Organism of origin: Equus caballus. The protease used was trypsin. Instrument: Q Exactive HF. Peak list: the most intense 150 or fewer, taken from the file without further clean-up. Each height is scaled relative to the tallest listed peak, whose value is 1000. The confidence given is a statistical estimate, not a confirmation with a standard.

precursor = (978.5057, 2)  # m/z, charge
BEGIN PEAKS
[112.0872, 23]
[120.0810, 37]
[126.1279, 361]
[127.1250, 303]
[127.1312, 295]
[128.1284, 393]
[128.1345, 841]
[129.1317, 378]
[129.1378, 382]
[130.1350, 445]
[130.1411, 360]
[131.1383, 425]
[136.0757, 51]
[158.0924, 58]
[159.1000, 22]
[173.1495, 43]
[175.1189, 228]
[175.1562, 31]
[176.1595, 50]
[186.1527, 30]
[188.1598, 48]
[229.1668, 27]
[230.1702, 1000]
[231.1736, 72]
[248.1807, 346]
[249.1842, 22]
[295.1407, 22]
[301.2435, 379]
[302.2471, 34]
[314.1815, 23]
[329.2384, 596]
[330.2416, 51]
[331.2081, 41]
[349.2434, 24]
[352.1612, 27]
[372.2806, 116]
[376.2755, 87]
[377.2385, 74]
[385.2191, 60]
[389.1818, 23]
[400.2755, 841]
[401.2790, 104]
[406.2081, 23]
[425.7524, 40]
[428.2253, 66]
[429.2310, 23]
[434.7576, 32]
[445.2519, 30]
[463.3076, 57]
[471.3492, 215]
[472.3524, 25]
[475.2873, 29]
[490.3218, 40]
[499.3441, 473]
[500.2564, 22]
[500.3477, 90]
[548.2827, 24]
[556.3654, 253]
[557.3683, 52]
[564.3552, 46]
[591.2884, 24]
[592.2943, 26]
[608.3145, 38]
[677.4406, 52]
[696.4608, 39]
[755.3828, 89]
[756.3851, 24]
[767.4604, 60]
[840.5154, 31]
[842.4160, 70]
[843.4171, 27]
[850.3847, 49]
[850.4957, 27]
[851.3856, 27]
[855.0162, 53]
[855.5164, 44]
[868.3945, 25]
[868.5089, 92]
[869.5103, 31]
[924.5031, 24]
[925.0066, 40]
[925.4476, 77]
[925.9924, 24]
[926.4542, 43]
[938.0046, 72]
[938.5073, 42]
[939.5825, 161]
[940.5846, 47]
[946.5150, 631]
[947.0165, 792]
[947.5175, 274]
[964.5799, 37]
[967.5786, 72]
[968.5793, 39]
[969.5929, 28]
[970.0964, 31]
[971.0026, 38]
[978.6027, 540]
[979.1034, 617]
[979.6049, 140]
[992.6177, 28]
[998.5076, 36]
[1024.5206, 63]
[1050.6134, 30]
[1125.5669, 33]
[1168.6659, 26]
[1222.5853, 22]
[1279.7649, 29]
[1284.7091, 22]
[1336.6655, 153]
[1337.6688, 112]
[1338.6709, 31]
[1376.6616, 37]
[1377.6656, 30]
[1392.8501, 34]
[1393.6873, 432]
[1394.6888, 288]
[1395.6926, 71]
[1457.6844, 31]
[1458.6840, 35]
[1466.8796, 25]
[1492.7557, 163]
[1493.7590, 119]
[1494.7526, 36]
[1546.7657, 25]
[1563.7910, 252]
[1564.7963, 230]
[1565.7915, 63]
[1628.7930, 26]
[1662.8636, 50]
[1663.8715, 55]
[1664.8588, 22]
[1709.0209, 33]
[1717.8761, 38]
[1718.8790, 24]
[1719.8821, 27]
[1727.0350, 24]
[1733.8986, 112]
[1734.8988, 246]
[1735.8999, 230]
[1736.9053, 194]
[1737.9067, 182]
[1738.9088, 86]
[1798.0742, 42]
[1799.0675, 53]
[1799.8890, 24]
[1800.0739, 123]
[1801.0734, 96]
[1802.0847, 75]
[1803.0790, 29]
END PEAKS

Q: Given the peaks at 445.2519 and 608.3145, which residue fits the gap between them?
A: They sit 163.0626 apart, and that matches tyrosine (Y) (residue mass 163.0633).

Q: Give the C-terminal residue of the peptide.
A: Arginine (R).

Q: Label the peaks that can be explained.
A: Imm-R-NH3 112.0872 | Imm-F 120.0810 | reporter 126.1279 | reporter 127.1250 | reporter 127.1312 | reporter 128.1284 | reporter 128.1345 | reporter 129.1317 | reporter 129.1378 | reporter 130.1350 | reporter 130.1411 | reporter 131.1383 | Imm-Y 136.0757 | y1-NH3 158.0924 | y1 175.1189 | tag ion 230.1702 | tag ion iso1 231.1736 | a1 301.2435 | a1 iso1 302.2471 | y3-NH3 314.1815 | b1 329.2384 | b1 iso1 330.2416 | y3 331.2081 | a2 372.2806 | b2 400.2755 | b2 iso1 401.2790 | y4-NH3 428.2253 | y4-NH3 iso1 429.2310 | y4 445.2519 | a3 471.3492 | a3 iso1 472.3524 | b3 499.3441 | b3 iso1 500.3477 | b4 556.3654 | b4 iso1 557.3683 | y5-NH3 591.2884 | y5 608.3145 | y6 755.3828 | y6 iso1 756.3851 | b6 767.4604 | a7 840.5154 | y7 842.4160 | y7 iso1 843.4171 | b7-H2O 850.4957 | b7 868.5089 | b7 iso1 869.5103 | y8-CH4SO 925.4476 | y8-CH4SO iso1 926.4542 | a8 939.5825 | a8 iso1 940.5846 | parent-CH4SO²⁺ 946.5150 | parent-CH4SO²⁺ iso1 947.0165 | parent-CH4SO²⁺ iso2 947.5175 | b8 967.5786 | b8 iso1 968.5793 | b8 iso2 969.5929 | y9-CH4SO 1024.5206 | b9-CH4SO 1050.6134 | y10-CH4SO 1125.5669 | b11-CH4SO 1284.7091 | y12-CH4SO 1336.6655 | y12-CH4SO iso1 1337.6688 | y12-CH4SO iso2 1338.6709 | y13-CH4SO 1393.6873 | y13-CH4SO iso1 1394.6888 | y13-CH4SO iso2 1395.6926 | y13 1457.6844 | y13 iso1 1458.6840 | y14-CH4SO 1492.7557 | y14-CH4SO iso1 1493.7590 | y14-CH4SO iso2 1494.7526 | y15-CH4SO 1563.7910 | y15-CH4SO iso1 1564.7963 | y15-CH4SO iso2 1565.7915

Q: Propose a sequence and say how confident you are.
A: (+229.16)-VAVGPNTVM(+15.99)SFYNGVR
Est. probability: 0.99
Competing matches: none in contention